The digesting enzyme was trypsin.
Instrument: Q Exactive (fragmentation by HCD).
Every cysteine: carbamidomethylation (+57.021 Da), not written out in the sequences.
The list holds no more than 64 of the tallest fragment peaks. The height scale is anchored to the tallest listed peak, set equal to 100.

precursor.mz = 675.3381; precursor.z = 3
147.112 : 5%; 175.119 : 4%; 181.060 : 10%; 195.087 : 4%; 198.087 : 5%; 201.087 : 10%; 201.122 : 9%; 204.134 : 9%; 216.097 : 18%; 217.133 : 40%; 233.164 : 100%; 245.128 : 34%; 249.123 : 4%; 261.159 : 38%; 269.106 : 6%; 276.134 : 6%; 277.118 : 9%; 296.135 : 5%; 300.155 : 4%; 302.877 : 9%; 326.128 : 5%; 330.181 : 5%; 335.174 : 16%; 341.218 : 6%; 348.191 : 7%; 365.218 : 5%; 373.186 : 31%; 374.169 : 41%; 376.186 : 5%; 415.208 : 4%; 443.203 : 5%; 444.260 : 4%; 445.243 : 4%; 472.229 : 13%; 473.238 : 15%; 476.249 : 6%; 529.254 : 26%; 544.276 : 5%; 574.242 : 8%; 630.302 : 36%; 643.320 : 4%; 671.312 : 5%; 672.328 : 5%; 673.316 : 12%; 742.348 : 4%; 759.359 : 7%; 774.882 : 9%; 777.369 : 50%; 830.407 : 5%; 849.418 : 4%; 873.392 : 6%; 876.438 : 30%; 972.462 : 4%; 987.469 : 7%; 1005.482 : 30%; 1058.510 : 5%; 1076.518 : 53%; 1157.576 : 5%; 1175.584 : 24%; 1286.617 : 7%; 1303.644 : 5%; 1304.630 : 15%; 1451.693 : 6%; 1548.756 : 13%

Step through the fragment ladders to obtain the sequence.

The precursor's neutral mass is 2022.992 Da, given m/z 675.3381 and charge 3+.

Take water plus a proton (19.018) as the start and read the y series from the C-terminus:
y1 147.112: +128.094 = K
y2 204.134: +57.022 = G
y3 335.174: +131.040 = M
y4 472.229: +137.055 = H
y5 529.254: +57.025 = G
y6 630.302: +101.048 = T
y7 777.369: +147.067 = F
y8 876.438: +99.069 = V
y9 1005.482: +129.044 = E
y10 1076.518: +71.036 = A
y11 1175.584: +99.066 = V
y12 1304.630: +129.046 = tentatively E
y13 1451.693: +147.063 = F
y14 1548.756: +97.063 = P
Intact peptide (MH+) less the final y ion: 475.24 = an open gap

b ladder as read from the N-terminus, with a proton (1.007) as the base:
b2 261.159: +260.152 = possibly F + L/I
b3 348.191: +87.032 = S
b4 476.249: +128.058 = Q
b? 849.418: +373.169 = an open gap

Putting the steps together: {260.152}SQPF{129.046}VAEVFTGHMGK. This is not a full sequence.

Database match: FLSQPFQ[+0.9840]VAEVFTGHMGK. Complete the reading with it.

The gap of 260.152 is FL, calculated 260.152.
The gap of 129.046 is Q[+0.9840], calculated 129.043.
Total: 2022.987 Da calculated, 2022.992 Da from the precursor.

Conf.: highly likely, 95%
Marked peaks:
y1 147.112
y2 204.134
y3 335.174
y4 472.229
y5 529.254
y6 630.302
y7 777.369
y8 876.438
y9 1005.482
y10 1076.518
y11 1175.584
y12 1304.630
y13 1451.693
y14 1548.756
y14++ 774.882
b2 261.159
b3 348.191
b4 476.249
b7 849.418
y7-H2O 759.359
y9-H2O 987.469
y10-H2O 1058.510
y11-H2O 1157.576
y12-H2O 1286.617
b3-H2O 330.181
a2 233.164
internal GH 195.087
internal SQ-H2O 198.087
internal AE 201.087
internal LS 201.122
internal SQ 216.097
internal PF-CO 217.133
internal PF 245.128
internal FT 249.123
internal HM 269.106
internal FQ[+0.9840] 277.118
internal TGH 296.135
internal Q[+0.9840]VA 300.155
internal GHM 326.128
internal QPF 373.186
internal PFQ[+0.9840] 374.169
internal FQ[+0.9840]V 376.186
internal FTGH 443.203
internal PFQ[+0.9840]V 473.238
internal PFQ[+0.9840]VA 544.276
internal PFQ[+0.9840]VAE 673.316